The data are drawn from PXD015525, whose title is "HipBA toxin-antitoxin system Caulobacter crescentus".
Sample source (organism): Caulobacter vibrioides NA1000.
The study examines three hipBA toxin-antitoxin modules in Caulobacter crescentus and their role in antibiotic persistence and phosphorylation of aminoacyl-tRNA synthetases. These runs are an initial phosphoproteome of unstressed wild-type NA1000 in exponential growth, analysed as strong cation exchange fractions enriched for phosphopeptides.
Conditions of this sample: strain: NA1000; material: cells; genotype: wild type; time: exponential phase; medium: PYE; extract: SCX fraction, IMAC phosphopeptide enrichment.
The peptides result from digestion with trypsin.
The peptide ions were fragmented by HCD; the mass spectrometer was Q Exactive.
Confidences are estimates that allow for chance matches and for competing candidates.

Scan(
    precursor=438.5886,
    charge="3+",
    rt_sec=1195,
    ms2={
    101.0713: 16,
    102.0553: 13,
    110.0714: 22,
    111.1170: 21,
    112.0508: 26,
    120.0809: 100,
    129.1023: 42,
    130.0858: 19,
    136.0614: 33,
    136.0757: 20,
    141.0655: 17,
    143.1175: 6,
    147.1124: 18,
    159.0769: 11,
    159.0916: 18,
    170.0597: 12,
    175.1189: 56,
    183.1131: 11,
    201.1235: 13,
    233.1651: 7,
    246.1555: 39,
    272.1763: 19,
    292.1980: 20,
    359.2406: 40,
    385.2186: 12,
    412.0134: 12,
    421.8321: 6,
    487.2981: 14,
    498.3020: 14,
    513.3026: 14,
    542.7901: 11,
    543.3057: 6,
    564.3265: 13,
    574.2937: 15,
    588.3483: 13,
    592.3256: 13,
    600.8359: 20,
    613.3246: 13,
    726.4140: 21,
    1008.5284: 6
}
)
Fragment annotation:
ion	m/z
y1	175.1189
y3	359.2406
y2	246.1555
b6	726.4140
y10++	600.8359
Imm-Q	101.0713
b4	498.3020
y4	487.2981
a2	201.1235
y10-NH3++	592.3256
y5	588.3483
b3	385.2186
Candidates, best first: {"IDRILDTQIAR": "confident"}
Elemental formula: C56H100N18O18; Error: -1.8 ppm; Explained intensity: 34%; Cleavages seen: 8 of 10; Measured neutral mass: 1312.744 Da; Residues whose order the peaks leave open: D2-R3, L5-D6